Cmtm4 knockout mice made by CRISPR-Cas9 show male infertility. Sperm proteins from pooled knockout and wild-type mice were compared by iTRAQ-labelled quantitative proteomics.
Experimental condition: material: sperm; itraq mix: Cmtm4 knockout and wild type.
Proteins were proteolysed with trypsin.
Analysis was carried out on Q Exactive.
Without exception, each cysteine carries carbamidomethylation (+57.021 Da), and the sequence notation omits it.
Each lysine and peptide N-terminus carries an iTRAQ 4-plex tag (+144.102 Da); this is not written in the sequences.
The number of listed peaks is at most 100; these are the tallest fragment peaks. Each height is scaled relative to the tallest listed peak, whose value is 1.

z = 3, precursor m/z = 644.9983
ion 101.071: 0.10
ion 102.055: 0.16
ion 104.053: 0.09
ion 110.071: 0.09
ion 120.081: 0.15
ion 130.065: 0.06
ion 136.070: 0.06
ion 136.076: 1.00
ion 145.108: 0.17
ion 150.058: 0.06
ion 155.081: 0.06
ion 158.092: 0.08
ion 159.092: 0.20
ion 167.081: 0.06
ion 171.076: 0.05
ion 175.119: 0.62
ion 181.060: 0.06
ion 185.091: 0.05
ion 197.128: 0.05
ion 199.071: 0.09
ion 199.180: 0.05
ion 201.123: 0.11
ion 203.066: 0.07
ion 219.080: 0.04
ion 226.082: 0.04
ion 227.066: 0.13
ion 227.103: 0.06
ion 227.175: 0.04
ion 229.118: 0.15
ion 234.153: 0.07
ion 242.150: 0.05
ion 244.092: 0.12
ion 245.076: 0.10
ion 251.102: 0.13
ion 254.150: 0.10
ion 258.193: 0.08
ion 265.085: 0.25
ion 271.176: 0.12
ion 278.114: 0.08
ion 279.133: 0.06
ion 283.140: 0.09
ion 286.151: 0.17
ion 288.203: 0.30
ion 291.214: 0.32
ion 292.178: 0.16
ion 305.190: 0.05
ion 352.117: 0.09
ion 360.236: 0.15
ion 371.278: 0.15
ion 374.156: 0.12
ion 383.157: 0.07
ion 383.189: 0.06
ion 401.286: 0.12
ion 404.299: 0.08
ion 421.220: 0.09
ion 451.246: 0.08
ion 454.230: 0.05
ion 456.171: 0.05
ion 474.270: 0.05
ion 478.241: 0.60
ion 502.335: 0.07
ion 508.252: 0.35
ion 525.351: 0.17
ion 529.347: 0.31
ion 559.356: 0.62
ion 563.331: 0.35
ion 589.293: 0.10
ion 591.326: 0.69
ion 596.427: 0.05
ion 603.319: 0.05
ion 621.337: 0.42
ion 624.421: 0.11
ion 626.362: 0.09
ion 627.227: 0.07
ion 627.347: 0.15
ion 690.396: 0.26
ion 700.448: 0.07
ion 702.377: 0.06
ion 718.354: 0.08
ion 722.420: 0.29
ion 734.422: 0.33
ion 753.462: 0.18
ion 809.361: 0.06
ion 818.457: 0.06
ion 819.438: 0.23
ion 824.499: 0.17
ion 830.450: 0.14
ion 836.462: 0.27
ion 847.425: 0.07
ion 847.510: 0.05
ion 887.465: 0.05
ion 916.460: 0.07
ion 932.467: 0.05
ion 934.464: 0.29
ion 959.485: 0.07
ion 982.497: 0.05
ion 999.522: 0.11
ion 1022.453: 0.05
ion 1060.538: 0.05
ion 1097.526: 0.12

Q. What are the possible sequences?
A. {"FEGIVEDYNYGTLLR": "99%"}

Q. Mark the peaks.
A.
| m/z | ion |
|---|---|
| 175.119 | y1 |
| 288.203 | y2 |
| 401.286 | y3 |
| 502.335 | y4 |
| 559.356 | y5 |
| 722.420 | y6 |
| 836.462 | y7 |
| 999.522 | y8 |
| 292.178 | b1 |
| 421.220 | b2 |
| 478.241 | b3 |
| 591.326 | b4 |
| 690.396 | b5 |
| 819.438 | b6 |
| 934.464 | b7 |
| 1097.526 | b8 |
| 158.092 | y1-NH3 |
| 271.176 | y2-NH3 |
| 818.457 | y7-H2O |
| 982.497 | y8-NH3 |
| 916.460 | b7-H2O |
| 563.331 | a4 |
| 199.180 | int. LL-CO |
| 201.123 | int. VE-CO |
| 227.066 | int. ED-H2O |
| 227.175 | int. LL |
| 229.118 | int. VE |
| 245.076 | int. ED |
| 278.114 | int. YN |
| 102.055 | E immonium |
| 120.081 | F immonium |
| 136.076 | Y immonium |
| 145.108 | whole tag |

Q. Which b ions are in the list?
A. b1, b2, b3, b4, b5, b6, b7 and b8.

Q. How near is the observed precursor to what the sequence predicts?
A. With a calculated m/z of 644.9990, the error comes to -1.0 ppm.

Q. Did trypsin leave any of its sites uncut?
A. There are none.

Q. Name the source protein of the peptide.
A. Protein PBDC1 (Pbdc1, Q9D0B6), residues 108 to 122.